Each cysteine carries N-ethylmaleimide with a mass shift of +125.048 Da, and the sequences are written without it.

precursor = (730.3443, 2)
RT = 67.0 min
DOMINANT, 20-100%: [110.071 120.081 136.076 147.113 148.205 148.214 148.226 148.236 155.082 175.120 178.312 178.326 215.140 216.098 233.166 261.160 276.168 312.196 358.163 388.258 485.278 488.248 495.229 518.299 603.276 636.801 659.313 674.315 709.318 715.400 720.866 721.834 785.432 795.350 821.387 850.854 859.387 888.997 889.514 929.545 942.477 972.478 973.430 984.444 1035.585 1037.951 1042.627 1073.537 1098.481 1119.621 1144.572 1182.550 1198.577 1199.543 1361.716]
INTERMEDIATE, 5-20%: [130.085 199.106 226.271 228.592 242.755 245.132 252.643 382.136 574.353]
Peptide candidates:
* LFTNYFADPDTR, probability 99%
Chemical formula: C67H94N16O21
Mass error: -2.7 ppm
Cleavages seen: 9 of 11
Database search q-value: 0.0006
Measured neutral mass: 1458.674 Da
Fragment assignments:
120.08	F immonium
136.08	Y immonium
175.12	y1
233.17	a2
261.16	b2
276.17	y2
488.25	y4
603.28	y5
674.32	y6
721.83	parent-NH3++
821.39	y7
984.44	y8
1098.48	y9
1199.54	y10

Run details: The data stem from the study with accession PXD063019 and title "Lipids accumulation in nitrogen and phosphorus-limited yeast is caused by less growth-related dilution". Organisms in this study: Yarrowia lipolytica and Rhodotorula toruloides. The sample: strain: IFO0880; material: cells; method: label-free data-dependent acquisition, Orbitrap Fusion Lumos. Protein cleavage by trypsin. The spectra were recorded with HCD fragmentation.